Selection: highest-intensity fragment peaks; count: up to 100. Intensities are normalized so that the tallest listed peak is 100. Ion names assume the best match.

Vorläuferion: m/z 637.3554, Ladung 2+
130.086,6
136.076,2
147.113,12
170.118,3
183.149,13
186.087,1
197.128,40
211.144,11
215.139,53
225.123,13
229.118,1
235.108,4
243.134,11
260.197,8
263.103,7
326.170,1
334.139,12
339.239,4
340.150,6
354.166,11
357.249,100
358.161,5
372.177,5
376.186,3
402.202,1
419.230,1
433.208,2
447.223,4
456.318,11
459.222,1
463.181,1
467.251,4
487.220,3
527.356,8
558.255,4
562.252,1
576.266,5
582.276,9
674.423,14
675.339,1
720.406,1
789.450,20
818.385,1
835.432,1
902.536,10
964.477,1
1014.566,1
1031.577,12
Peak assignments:
y1-NH3 130.086
y1 147.113
int PL-CO 183.149
int VP 197.128
int PL 211.144
a2 215.139
b2-H2O 225.123
int LD 229.118
int DF-CO 235.108
b2 243.134
y2 260.197
int DF 263.103
int DFA 334.139
y3-H2O 339.239
int ELD-H2O 340.150
b3-H2O 354.166
y3 357.249
int ELD 358.161
b3 372.177
int LDF 376.186
int DFAV 433.208
int LDFA 447.223
y4 456.318
b4-H2O 467.251
y5 527.356
b5-H2O 582.276
y6 674.423
y7 789.450
b7 818.385
y8 902.536
y9 1031.577
What it could be: {"EIELDFAVPLK": "99%"}
PTMs: none; Precursor mass error: -0.2 ppm; Explained intensity: 93%; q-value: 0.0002; Source protein: Titin (Ttn, A2ASS6); Organism: Mus musculus; Observed mass: 1272.696 Da

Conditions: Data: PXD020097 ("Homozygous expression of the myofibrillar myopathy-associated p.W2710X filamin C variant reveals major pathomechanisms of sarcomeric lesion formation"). The sample was obtained from Mus musculus. Conditions of this sample: material: soleus muscle fiber sarcoplasm, laser-microdissected; extract: tryptic digest. Digested with trypsin. Instrument for these spectra: Q Exactive.